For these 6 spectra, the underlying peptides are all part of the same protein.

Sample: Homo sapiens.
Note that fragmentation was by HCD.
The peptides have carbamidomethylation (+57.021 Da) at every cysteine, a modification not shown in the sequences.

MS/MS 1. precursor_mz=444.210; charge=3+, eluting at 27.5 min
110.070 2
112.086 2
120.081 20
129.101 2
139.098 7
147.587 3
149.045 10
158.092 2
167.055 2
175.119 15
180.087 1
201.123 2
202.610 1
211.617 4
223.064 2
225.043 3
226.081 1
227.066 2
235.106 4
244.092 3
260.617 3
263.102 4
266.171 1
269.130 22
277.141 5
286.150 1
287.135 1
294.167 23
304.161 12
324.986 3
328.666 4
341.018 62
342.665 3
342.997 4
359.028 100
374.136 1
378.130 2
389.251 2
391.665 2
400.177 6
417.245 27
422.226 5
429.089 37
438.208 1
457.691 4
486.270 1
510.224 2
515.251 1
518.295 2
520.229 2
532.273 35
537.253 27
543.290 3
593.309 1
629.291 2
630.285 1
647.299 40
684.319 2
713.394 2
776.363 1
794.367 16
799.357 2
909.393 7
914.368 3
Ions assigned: y1 175.12 | y2 304.16 | y3 417.25 | y4 532.27 | y5 647.30 | y6 794.37 | y7 909.39 | b2 294.17 | b2++ 147.59 | b3 422.23 | b3++ 211.62 | b4 537.25 | b4++ 269.13 | b5 684.32 | b5++ 342.67 | b6++ 400.18 | b7 914.37 | b7++ 457.69 | y1-NH3 158.09 | y2-H2O 286.15 | y2-NH3 287.14 | y4-NH3 515.25 | y5-H2O 629.29 | y6-H2O 776.36 | y8-H2O++ 510.22 | b2-NH3 277.14 | b3-H2O++ 202.61 | b4-NH3 520.23 | b4-NH3++ 260.62 | b6-NH3++ 391.67 | a2 266.17 | prec-H2O+++ 438.21 | int(DF-CO) 235.11 | int(QD) 244.09 | int(DF) 263.10 | int(DFD) 378.13 | imm. H 110.07 | imm. R-NH3 112.09 | imm. F 120.08
Proposed sequence: RHQDFDDLER - very high, 99%

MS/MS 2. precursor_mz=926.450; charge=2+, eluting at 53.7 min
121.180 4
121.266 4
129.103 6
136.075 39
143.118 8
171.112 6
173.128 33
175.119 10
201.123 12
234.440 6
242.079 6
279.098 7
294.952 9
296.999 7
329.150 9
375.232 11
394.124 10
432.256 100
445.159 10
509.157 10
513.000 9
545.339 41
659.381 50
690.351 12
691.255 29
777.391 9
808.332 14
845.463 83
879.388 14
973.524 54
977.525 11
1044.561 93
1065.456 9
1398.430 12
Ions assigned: y1 175.12 | y3 375.23 | y4 432.26 | y5 545.34 | y6 659.38 | y7 845.46 | y8 973.52 | y9 1044.56 | b2 201.12 | b7 808.33 | b6-H2O 691.26 | a2 173.13 | int(VA-CO) 143.12 | int(VA) 171.11 | int(YD) 279.10 | int(YDD) 394.12 | int(DDDV) 445.16 | imm. Y 136.08
Proposed sequence: SLYDDDVAQWNIGSLR - very high, 99%

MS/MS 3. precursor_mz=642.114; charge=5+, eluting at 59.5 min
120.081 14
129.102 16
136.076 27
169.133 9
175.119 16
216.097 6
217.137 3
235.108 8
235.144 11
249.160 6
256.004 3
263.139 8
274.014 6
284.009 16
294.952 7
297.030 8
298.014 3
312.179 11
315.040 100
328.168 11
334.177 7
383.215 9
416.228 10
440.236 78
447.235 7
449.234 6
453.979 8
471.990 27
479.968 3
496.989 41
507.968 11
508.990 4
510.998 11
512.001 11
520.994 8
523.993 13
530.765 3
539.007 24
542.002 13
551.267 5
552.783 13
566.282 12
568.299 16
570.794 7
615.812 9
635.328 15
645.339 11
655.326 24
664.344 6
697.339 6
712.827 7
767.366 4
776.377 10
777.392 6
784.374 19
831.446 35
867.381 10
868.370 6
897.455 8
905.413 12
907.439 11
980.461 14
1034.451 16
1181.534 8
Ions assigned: y1 175.12 | y2 312.18 | y3 383.22 | y4 440.24 | y5 568.30 | y6 655.33 | y6++ 328.17 | y7 784.37 | y8 897.46 | y8++ 449.23 | y9++ 530.77 | y10++ 566.28 | y11++ 615.81 | y12++ 697.34 | b3 447.24 | b5 645.34 | b6 776.38 | b7 905.41 | b8 1034.45 | b9 1181.53 | b11++ 712.83 | b14++ 907.44 | y5-NH3 551.27 | b15-NH3++ 980.46 | a2 263.14 | int(SQ) 216.10 | int(AY) 235.11 | int(YVA) 334.18 | imm. F 120.08 | imm. Y 136.08
Proposed sequence: [Acetyl]-TFRPTMEEFKDFNKYVAYIESQGAHR - very high, 99%

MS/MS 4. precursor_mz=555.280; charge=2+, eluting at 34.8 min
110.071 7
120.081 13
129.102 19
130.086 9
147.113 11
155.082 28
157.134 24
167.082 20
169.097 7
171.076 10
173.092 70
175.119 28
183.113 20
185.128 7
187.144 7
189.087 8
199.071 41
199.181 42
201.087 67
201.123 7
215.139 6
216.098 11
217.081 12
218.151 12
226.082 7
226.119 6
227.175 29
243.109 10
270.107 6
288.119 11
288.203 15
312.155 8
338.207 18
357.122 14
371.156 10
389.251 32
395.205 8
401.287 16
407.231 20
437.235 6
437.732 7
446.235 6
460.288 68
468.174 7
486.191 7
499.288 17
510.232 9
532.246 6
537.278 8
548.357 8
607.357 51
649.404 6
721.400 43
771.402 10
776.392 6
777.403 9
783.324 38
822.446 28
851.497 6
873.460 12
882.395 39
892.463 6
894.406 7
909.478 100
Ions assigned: y1 175.12 | y2 288.20 | y3 389.25 | y4 460.29 | y5 607.36 | y6 721.40 | y7 822.45 | y8 909.48 | b2 201.09 | b3 288.12 | y8-H2O++ 446.24 | b3-H2O 270.11 | b4-H2O 371.16 | a2 173.09 | int(ST-H2O) 171.08 | int(TL-CO) 187.14 | int(ST) 189.09 | int(ES-H2O) 199.07 | int(TL) 215.14 | int(TN) 216.10 | int(ES) 217.08 | imm. F 120.08
Proposed sequence: AESTNFATLR - very high, 99%

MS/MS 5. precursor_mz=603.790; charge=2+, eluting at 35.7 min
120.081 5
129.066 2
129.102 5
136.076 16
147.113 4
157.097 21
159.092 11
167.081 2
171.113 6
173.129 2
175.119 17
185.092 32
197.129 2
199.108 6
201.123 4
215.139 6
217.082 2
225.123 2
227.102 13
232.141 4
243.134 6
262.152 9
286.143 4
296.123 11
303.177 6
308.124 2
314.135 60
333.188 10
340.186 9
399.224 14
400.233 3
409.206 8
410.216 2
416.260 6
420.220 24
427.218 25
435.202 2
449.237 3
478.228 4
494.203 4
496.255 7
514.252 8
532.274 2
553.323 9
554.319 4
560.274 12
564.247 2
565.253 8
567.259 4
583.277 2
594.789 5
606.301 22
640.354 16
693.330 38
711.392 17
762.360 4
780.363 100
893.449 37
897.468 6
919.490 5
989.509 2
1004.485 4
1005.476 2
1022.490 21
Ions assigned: y1 175.12 | y2 262.15 | y3 333.19 | y4 420.22 | y5 606.30 | y6 693.33 | y7 780.36 | y8 893.45 | y9 1022.49 | y10++ 560.27 | b2 185.09 | b3 314.14 | b4 427.22 | b5 514.25 | y7-H2O 762.36 | y9-H2O 1004.49 | b2-H2O 167.08 | b3-H2O 296.12 | b4-H2O 409.21 | b6-H2O 583.28 | a2 157.10 | a3 286.14 | a4 399.22 | prec-H2O++ 594.79 | int(LS-CO) 173.13 | int(PE-CO) 199.11 | int(LS) 201.12 | int(EL-CO) 215.14 | int(EL-H2O) 225.12 | int(PE) 227.10 | int(EL) 243.13 | int(PEL) 340.19 | imm. W 159.09
Proposed sequence: SPELSSWSASR - very high, 99%

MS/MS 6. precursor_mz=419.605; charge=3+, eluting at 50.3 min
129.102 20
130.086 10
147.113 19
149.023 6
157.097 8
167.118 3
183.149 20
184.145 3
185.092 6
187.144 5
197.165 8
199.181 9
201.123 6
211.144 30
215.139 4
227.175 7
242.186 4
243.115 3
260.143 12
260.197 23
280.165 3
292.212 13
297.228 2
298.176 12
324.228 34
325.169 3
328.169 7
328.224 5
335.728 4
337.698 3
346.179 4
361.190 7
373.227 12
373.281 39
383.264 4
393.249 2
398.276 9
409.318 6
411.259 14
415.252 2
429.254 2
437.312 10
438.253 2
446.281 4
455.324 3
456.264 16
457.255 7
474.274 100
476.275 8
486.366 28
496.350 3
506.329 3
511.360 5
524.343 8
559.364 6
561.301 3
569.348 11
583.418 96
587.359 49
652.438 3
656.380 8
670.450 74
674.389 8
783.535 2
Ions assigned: y1 147.11 | y2 260.20 | y3 373.28 | y3++ 187.14 | y4 486.37 | y5 583.42 | y5++ 292.21 | y6 670.45 | y6++ 335.73 | y7 783.54 | b2 260.14 | b3 361.19 | b4 474.27 | b5 587.36 | b6 674.39 | b6++ 337.70 | y1-H2O 129.10 | y1-NH3 130.09 | y2-H2O 242.19 | y6-H2O 652.44 | y7-H2O++ 383.26 | b2-NH3 243.12 | b4-H2O 456.26 | b5-H2O 569.35 | b6-H2O 656.38 | a4 446.28 | a5 559.36 | int(SP-CO) 157.10 | int(PI-CO) 183.15 | int(SP) 185.09 | int(LI-CO) 199.18 | int(IS) 201.12 | int(PI) 211.14 | int(TL) 215.14 | int(LI) 227.18 | int(ISP-H2O) 280.17 | int(ISP) 298.18 | int(PII) 324.23 | int(MTL-H2O) 328.17 | int(TLI) 328.22 | int(MTL) 346.18 | int(LISP) 411.26 | int(TLIS) 415.25 | int(PIIL) 437.31
Proposed sequence: KMTLISPIILK - very high, 99%

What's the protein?
Lysine-specific demethylase 4B (KDM4B, O94953).

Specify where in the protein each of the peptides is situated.
TFRPTMEEFKDFNKYVAYIESQGAHR (17-42), RHQDFDDLER (111-120), SLYDDDVAQWNIGSLR (140-155), KMTLISPIILK (242-252), AESTNFATLR (287-296), SPELSSWSASR (352-362).

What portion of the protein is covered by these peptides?
Of the 1096 residues in the protein, the peptides cover 84, or 8%.